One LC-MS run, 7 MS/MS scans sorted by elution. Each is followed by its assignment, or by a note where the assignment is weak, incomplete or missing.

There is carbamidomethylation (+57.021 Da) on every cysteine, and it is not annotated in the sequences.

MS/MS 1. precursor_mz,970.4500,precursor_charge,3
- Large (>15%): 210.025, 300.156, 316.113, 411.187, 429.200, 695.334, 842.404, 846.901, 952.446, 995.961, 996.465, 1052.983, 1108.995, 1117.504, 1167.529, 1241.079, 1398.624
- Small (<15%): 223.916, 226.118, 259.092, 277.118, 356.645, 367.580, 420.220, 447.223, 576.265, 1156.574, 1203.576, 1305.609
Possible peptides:
* LGEEFVENSPDDRTYNSLFTFENGK picked at isotope +1, highly likely
Mods: none
Theoretical neutral mass: 2907.3199 Da
Taxon: Caenorhabditis elegans
Assignments:
  259.092 int(EE)
  277.118 int(EF)
  300.156 b(3)
  316.113 int(GEE)
  411.187 b(4)-H2O
  429.200 b(4)
  447.223 y(4)
  576.265 b(5)
  695.334 y(6)
  842.404 y(7)
  952.446 y(16) 2+
  995.961 y(17) 2+
  996.465 y(17) 2+ iso1
  1052.983 y(18) 2+
  1108.995 y(19)-NH3 2+
  1117.504 y(19) 2+
  1156.574 y(10)

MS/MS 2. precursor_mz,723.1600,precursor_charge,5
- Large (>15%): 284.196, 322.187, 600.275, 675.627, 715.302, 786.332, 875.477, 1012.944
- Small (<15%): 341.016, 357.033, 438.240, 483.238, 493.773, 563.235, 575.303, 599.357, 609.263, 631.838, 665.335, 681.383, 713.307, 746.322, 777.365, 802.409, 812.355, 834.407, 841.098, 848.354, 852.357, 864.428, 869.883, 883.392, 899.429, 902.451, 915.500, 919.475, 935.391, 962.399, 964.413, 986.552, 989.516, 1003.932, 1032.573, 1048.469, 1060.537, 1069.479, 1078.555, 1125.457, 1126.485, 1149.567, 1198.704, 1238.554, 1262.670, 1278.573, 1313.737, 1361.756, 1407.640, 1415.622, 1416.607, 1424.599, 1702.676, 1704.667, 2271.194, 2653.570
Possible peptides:
* VLALTSSKPMVAYLLPSTDAHHSEYLADYDFR picked at isotope +1, highly likely
Mods: none
Theoretical neutral mass: 3609.7814 Da
Taxon: Caenorhabditis elegans
Assignments:
  284.196 b(3)
  322.187 y(2)
  600.275 y(4)
  609.263 int(PSTDAH)
  681.383 b(13) 2+
  715.302 y(5)
  786.332 y(6)
  812.355 y(13) 2+
  869.883 y(14) 2+
  899.429 y(7)
  1003.932 y(17)-NH3 2+
  1198.704 b(12)
  1278.573 y(10)
  1361.756 b(13)
  1415.622 y(11)

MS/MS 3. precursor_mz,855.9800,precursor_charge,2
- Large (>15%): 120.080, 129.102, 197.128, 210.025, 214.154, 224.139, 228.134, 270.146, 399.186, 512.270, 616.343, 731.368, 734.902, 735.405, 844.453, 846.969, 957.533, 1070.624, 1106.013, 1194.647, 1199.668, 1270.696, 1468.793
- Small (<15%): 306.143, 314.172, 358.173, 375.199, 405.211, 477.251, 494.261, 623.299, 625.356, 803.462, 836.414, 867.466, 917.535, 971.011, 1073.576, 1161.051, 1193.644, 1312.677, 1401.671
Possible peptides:
* QLPTAELLLDGAIAER picked at isotope +1, almost certain
Mods: none
Theoretical neutral mass: 1708.9359 Da
Taxon: Caenorhabditis elegans
Assignments:
  214.154 a(2)
  224.139 b(2)-H2O
  270.146 int(PTA)
  314.172 int(AEL)
  358.173 y(3)-NH3
  375.199 y(3)
  399.186 int(PTAE)
  494.261 b(5)-NH3
  512.270 int(PTAEL)
  616.343 y(6)
  623.299 b(6)-NH3
  625.356 int(PTAELL)
  731.368 y(7)
  734.902 y(14) 2+
  735.405 b(7)-H2O
  844.453 y(8)
  846.969 prec-NH3 2+
  957.533 y(9)
  1070.624 y(10)
  1199.668 y(11)
  1270.696 y(12)
  1468.793 y(14)

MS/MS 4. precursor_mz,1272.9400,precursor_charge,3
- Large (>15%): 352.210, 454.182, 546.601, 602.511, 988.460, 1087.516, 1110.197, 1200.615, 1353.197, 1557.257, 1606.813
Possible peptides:
* LCESDVSSSFPALRQSCWLTYGAIVNGVCGQTPR picked at isotope +1, about even
* LCESDVSSSFPALRQ(deam)SCWLTYGAIVNGVCGQTPR, less likely
The extra dalton could be deamidation or an isotope peak.
Assignments (best match):
  988.460 y(9)
  1087.516 y(10)
  1200.615 y(11)

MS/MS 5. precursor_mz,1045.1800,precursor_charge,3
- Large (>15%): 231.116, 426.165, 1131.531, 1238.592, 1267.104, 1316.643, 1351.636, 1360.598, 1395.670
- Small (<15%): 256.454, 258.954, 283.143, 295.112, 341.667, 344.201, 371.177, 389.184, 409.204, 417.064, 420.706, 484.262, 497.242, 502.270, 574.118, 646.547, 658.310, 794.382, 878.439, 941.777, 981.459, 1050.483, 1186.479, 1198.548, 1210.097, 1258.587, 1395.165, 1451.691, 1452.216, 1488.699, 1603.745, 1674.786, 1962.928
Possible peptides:
* MVLSAVGGGVSN(deam)VSSLADKYFGDLSNEYPR, about even
Assignments:
  231.116 b(2)
  344.201 b(3)
  484.262 b(5)-H2O
  497.242 y(8) 2+
  502.270 b(5)
  878.439 y(7)
  981.459 y(17) 2+
  1050.483 y(9)
  1210.097 y(22) 2+
  1238.592 y(23) 2+
  1258.587 y(24)-NH3 2+
  1267.104 y(24) 2+
  1316.643 y(25) 2+
  1360.598 y(11)
  1395.670 y(27) 2+
  1452.216 y(28) 2+
  1488.699 y(12)
  1603.745 y(13)
  1674.786 y(14)

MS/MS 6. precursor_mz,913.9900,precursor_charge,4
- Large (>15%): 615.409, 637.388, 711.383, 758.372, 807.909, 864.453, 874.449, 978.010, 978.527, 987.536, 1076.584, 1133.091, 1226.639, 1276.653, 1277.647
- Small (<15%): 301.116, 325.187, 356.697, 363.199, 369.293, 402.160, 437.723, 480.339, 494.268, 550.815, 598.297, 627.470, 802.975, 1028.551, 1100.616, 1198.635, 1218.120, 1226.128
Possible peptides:
* HAFEIIYLLTGENPVQVLVNAVINSGPREDSTR picked at isotope +1, highly likely
Mods: none
Theoretical neutral mass: 3650.9057 Da
Taxon: Caenorhabditis elegans
Assignments:
  301.116 int(GEN)
  325.187 int(PVQ)
  363.199 y(3)
  402.160 int(TGEN)
  437.723 b(7) 2+
  494.268 b(8) 2+
  550.815 b(9) 2+
  598.297 b(5)
  711.383 b(6)
  758.372 y(14) 2+
  807.909 y(15) 2+
  864.453 y(16) 2+
  874.449 b(7)
  978.010 y(18) 2+
  987.536 b(8)
  1100.616 b(9)
  1133.091 y(21) 2+
  1226.128 y(23) 2+
  1226.639 y(23) 2+ iso1
  1276.653 y(24) 2+

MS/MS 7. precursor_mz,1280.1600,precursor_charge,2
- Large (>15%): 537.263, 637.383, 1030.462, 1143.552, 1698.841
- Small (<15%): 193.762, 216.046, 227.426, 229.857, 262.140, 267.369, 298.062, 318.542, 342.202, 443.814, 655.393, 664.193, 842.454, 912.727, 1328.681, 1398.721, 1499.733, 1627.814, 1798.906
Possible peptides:
* GIFNTLDVAQTAALLSCFVFQDK picked at isotope +1, highly likely
* GIFN(deam)TLDVAQTAALLSCFVFQDK, less likely
The extra dalton could be deamidation or an isotope peak.
Mods: only the fixed ones
Theoretical neutral mass: 2557.2887 Da
Taxon: Caenorhabditis elegans
Assignments (best match):
  262.140 y(2)
  537.263 y(4)
  842.454 b(8)-H2O
  1030.462 y(8)
  1143.552 y(9)
  1398.721 y(12)
  1499.733 y(13)
  1627.814 y(14)
  1698.841 y(15)

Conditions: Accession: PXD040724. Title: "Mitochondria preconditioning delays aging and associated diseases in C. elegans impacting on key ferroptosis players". Species of origin: Caenorhabditis elegans. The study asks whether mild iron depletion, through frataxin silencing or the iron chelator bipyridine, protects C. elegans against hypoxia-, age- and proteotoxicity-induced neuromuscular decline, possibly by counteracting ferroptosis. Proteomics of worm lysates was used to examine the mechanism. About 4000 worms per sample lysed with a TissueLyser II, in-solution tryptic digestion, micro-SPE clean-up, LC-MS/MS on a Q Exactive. Sample details: material: whole worms; extract: tryptic digest of worm lysate. Protein cleavage by trypsin. The instrument in this experiment was Q Exactive.